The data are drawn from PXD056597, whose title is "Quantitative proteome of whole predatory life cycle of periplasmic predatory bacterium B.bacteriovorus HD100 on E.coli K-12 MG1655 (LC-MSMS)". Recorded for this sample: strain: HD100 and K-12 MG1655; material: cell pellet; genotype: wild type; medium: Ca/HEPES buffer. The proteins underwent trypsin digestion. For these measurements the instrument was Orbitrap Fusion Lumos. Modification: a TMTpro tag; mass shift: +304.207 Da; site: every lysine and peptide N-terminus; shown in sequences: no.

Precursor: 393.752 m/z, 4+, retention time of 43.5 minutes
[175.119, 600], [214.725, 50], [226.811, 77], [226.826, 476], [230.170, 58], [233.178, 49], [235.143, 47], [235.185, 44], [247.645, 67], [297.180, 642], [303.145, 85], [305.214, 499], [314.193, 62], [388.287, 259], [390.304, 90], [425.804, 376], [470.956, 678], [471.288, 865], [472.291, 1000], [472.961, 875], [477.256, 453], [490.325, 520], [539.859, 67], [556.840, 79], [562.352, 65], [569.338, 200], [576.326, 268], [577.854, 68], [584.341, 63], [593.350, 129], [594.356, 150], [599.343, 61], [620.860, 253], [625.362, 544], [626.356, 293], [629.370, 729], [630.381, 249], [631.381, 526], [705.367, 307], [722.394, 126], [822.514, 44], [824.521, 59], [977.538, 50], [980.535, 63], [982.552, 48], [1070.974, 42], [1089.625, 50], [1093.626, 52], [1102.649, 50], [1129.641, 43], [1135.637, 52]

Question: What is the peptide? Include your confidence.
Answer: LKEVYRR (confident)

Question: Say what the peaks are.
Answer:
175.119 y_1
247.645 y_3(2+)
297.180 y_4(2+)
305.214 whole tag
314.193 y_2-NH3
390.304 a_1
425.804 b_2(2+)
477.256 y_3-NH3
490.325 b_3(2+)
539.859 b_4(2+)
569.338 y_6-NH3(2+)
576.326 y_4-NH3
577.854 y_6(2+)
593.350 y_4
705.367 y_5-NH3
722.394 y_5